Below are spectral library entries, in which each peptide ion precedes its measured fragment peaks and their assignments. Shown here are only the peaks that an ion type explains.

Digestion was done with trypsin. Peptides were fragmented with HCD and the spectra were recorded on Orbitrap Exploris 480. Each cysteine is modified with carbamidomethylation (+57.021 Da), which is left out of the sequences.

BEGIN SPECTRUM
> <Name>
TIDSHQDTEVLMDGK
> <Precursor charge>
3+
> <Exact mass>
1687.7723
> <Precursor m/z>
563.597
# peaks
(101.071,13) imm. Q
(102.055,7) imm. E
(104.053,7) imm. M
(110.071,50) imm. H
(129.102,40) y1-H2O
(130.086,10) y1-NH3
(147.113,23) y1
(187.144,100) a2
(204.134,34) y2
(215.139,10) b2
(319.162,15) y3
(340.124,6) DSH internal
(450.201,15) y4
(468.184,6) DSHQ internal
(636.798,11) y11++
(662.354,9) y6
(680.316,6) y12++
(728.823,6) y13-H2O++
(737.827,28) y13++
(794.366,6) y14++
(881.361,8) b8-NH3
(1007.469,9) y9
(1027.432,7) b9
(1135.525,8) y10
END SPECTRUM
Reliability: 0.99

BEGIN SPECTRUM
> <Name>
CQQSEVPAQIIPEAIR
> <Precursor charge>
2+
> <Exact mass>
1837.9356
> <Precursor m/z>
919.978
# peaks
(101.071,2) imm. Q
(133.043,3) a1
(175.119,4) y1
(257.124,2) QQ internal
(272.069,2) b2-NH3
(288.203,2) y2
(289.096,15) b2
(297.155,1) PAQ internal
(327.129,1) QSE-H2O internal
(345.141,2) QSE internal
(359.237,2) y3
(400.128,3) b3-NH3
(410.240,2) PAQI internal
(417.155,12) b3
(444.209,3) QSEV internal
(486.172,2) b4-H2O
(487.162,2) b4-NH3
(523.324,2) PAQII internal
(585.335,31) y5
(605.231,1) a5
(615.217,8) b5-H2O
(633.228,11) b5
(698.419,9) y6
(714.285,6) b6-H2O
(715.272,5) b6-NH3
(732.295,12) b6
(811.507,5) y7
(910.961,4) prec-H2O++
(939.562,3) y8
(1010.603,2) y9
(1107.651,100) y10
(1141.530,3) b10
(1206.720,15) y11
(1254.614,2) b11
(1335.767,6) y12
(1422.795,12) y13
(1533.819,2) y14-NH3
(1550.855,6) y14
END SPECTRUM
Reliability: 0.99

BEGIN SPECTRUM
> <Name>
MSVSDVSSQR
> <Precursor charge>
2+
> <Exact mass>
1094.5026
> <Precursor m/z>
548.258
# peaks
(104.053,41) imm. M
(159.113,13) SV-CO internal
(175.119,12) y1
(187.107,11) SV internal
(191.085,23) a2
(201.069,17) b2-H2O
(219.079,28) b2
(300.136,25) b3-H2O
(477.241,27) y4
(576.309,27) y5
(691.336,31) y6
(778.368,100) y7
(877.437,39) y8
(964.469,40) y9
END SPECTRUM
Reliability: 0.99

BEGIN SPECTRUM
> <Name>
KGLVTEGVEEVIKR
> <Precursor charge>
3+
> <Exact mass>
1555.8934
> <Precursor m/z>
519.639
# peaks
(102.055,97) imm. E
(175.119,61) y1
(286.140,35) EGV internal
(378.225,33) y6-H2O++
(416.298,60) y3
(513.964,45) prec-NH3+++
(515.367,55) y4
(580.318,28) y10++
(644.409,71) y5
(685.388,84) b7
(714.908,58) y13++
(715.410,89) y13++ isotope
(773.451,100) y6
(784.455,49) b8
(913.500,24) b9
(929.539,34) y8
(1042.538,23) b10
END SPECTRUM
Reliability: 0.99